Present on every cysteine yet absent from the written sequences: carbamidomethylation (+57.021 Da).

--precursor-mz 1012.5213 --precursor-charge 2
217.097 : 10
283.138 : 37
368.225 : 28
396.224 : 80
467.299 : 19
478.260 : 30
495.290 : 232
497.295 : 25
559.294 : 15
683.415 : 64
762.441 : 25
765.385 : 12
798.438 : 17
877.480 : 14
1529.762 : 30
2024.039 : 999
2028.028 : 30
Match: PANIVPGIDFSDDPLLQGR
Certainty: 90%
Chemical formula: C90H142N24O29 | Calculated monoisotopic mass: 2023.0375 Da | Share of listed intensity explained: 95% | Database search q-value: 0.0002 | Protein match: Catalase (Amuc_2070, B2UPA8) | Location: 391-409 | Protein's organism: Akkermansia muciniphila | Neutral mass: 2023.028 Da
Ions assigned: 283.138 (b3), 368.225 (a4), 396.224 (b4), 467.299 (a5), 478.260 (b5-17), 495.290 (b5), 683.415 (y6), 762.441 (b8), 765.385 (y14^2), 798.438 (y7), 877.480 (b9), 1529.762 (y14), 2024.039 (p)

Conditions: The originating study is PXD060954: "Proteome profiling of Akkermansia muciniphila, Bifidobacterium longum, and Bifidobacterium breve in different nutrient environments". Species: Akkermansia muciniphila ATCC BAA-835. Recorded for this sample: strain: ATCC BAA-835; treatment: monoculture; medium: BHI base medium; material: cell pellet; time: 24 h. Cleavage enzyme: trypsin. Data were collected on timsTOF Pro.